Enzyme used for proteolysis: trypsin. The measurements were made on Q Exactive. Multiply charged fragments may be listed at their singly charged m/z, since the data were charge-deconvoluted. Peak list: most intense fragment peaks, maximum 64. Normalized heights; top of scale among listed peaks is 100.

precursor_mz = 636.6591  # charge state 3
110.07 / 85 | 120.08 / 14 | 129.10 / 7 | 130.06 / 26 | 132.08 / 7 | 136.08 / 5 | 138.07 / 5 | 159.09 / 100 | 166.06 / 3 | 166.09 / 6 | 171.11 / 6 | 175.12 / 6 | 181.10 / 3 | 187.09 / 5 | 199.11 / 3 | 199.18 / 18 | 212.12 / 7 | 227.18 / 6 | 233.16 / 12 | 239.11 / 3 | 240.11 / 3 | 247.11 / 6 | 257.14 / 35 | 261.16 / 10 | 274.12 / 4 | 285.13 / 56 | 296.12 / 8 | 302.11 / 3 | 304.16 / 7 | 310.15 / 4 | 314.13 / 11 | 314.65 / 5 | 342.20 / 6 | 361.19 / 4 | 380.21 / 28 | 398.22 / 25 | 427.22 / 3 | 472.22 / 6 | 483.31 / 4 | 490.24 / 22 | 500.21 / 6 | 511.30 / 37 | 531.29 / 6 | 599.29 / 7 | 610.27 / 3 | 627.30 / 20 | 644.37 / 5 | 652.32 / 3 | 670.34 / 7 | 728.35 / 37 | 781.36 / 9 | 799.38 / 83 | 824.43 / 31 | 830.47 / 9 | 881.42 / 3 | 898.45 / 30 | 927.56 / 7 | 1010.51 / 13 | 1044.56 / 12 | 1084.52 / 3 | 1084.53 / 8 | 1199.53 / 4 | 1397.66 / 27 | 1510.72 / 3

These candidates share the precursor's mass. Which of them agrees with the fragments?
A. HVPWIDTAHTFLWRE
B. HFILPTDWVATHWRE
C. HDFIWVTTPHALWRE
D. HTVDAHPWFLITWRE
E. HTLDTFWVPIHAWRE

The peptide is HFILPTDWVATHWRE (B). The number of matched b and y ions is 2 for A, 13 for B, 2 for C, 3 for D and 3 for E.

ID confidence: 0.99
Ion assignments: {"y(2)": 304.16, "y(3)": 490.24, "y(4)": 627.30, "y(5)": 728.35, "y(6)": 799.38, "y(7)": 898.45, "y(8)": 1084.53, "y(11)": 1397.66, "b(2)": 285.13, "b(3)": 398.22, "b(4)": 511.30, "b(7)": 824.43, "b(8)": 1010.51, "y(4)-NH3": 610.27, "y(7)-NH3": 881.42, "b(3)-H2O": 380.21, "a(2)": 257.14, "a(4)": 483.31, "int. VA": 171.11, "int. PT-H2O": 181.10, "int. PT": 199.11, "int. IL-CO": 199.18, "int. IL": 227.18, "int. FI-CO": 233.16, "int. TH": 239.11, "int. FI": 261.16, "int. DW-CO": 274.12, "int. PTD-H2O": 296.12, "int. DW": 302.11, "int. ATH": 310.15, "int. PTD": 314.13, "int. LPTD": 427.22, "int. DWVA": 472.22, "int. PTDW": 500.21, "imm H": 110.07, "imm F": 120.08, "imm W": 159.09}